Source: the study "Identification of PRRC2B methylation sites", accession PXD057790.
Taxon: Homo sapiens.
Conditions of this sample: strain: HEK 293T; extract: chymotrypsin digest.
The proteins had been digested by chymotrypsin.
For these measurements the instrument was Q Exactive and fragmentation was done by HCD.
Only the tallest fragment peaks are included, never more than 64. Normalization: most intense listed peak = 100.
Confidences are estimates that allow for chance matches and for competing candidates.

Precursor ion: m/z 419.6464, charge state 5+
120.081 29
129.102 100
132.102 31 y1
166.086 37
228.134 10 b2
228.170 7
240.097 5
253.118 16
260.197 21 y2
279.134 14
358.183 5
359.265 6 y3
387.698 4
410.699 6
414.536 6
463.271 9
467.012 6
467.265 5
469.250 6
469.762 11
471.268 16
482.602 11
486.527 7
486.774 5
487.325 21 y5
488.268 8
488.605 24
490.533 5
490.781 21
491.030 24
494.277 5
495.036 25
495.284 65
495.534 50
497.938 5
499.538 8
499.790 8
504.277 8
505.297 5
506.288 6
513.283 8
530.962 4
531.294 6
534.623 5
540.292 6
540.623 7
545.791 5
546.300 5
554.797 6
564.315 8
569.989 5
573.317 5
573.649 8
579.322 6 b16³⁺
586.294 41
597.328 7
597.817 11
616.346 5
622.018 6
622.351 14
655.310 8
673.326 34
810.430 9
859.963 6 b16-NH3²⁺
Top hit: VQQAKQRVDEKPSLGAVKL (90%)
Chemical formula: C91H160N28O28
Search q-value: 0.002
Source protein: Protein PRRC2B (PRRC2B, Q5JSZ5)
Order not fixed by the main ion series: V1-Q2, Q3-L14, G15-A16